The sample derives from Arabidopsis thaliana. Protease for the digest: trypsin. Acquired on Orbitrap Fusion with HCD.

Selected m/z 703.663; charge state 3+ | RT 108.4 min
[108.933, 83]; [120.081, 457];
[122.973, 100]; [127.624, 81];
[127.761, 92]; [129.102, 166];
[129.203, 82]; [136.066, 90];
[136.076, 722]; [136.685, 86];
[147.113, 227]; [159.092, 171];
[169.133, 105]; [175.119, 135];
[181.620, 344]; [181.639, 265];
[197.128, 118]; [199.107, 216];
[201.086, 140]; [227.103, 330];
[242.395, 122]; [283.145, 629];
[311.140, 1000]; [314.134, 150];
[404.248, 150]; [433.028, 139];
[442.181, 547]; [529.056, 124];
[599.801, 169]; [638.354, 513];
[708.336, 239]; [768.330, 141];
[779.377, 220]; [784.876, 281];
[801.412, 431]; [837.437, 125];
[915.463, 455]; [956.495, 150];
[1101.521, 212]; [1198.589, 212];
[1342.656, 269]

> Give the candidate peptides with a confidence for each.
FYMVPESGPWNYSFTGVK
Confidence: 0.99

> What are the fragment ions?
120.081	Imm-F
129.102	y1-H2O
136.076	Imm-Y
147.113	y1
159.092	Imm-W
169.133	int(VP-CO)
197.128	int(VP)
199.107	int(PE-CO)
227.103	int(PE)
283.145	a2
311.140	b2
314.134	int(PES)
404.248	y4
442.181	b3
599.801	y10++
638.354	y6
784.876	y14++
801.412	y7
915.463	y8
1198.589	y10
1342.656	y12